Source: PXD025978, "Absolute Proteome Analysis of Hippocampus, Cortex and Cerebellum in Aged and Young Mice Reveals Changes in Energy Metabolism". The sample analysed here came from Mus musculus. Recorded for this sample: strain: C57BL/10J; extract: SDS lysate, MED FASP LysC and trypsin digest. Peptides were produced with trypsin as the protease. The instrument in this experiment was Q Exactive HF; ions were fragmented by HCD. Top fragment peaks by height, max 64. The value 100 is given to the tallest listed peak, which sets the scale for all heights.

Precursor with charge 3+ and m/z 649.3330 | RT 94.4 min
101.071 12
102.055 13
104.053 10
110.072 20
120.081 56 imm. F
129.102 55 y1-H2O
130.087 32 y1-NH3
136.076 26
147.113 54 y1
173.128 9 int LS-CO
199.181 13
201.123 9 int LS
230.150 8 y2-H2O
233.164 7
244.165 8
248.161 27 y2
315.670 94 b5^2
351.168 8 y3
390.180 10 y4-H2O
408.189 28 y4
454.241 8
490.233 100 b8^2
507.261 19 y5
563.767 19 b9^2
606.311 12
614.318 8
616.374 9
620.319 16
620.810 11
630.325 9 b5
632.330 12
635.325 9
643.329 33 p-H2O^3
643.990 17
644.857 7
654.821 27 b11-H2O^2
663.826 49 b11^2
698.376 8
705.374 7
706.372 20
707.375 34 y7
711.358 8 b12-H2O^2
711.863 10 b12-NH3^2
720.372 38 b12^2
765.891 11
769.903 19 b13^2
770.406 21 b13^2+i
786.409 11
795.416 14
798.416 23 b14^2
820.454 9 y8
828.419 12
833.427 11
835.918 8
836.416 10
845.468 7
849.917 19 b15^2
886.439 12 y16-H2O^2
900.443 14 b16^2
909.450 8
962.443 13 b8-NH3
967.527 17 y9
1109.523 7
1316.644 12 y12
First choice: RRTTDFSDFLSIVGCTK - secure
Mods: none | Monoisotopic mass: 1944.9727 Da | Precursor error: +2.3 ppm | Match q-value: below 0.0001 | Source protein: Cysteine and histidine-rich domain-containing protein 1 (Chordc1, Q9D1P4) | Protein's organism: Mus musculus | Precursor neutral mass: 1944.977 Da